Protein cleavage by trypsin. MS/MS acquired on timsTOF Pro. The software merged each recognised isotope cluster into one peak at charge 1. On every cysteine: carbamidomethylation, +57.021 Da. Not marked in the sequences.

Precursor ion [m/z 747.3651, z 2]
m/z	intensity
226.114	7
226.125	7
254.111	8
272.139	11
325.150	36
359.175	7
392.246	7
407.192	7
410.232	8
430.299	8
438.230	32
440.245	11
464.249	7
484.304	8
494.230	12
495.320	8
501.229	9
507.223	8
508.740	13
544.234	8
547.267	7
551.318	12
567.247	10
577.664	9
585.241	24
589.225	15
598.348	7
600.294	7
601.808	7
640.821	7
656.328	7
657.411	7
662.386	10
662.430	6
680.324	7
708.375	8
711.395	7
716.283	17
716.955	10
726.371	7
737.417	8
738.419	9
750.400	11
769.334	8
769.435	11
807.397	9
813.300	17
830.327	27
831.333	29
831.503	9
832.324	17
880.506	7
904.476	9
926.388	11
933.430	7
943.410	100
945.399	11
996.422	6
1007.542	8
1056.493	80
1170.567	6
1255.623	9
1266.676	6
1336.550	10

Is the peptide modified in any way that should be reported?
Yes, namely cyclisation to pyroglutamate on the N-terminus.

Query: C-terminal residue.
Arginine, i.e. R.

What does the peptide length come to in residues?
Peptide length = 13 residues.

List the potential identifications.
(-17.03)-QAAAIILNMYCSR, confident, 99%

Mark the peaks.
y7 = 943.410, y8 = 1056.493, b4 = 325.150, b5 = 438.230, y6 13C = 831.333, y6 = 830.327, y4 = 585.241, y5 = 716.283, y6-NH3 = 813.300, b6 = 551.318, y7-NH3 = 926.388, b3 = 254.111, y11++ = 656.328, int. LNM = 359.175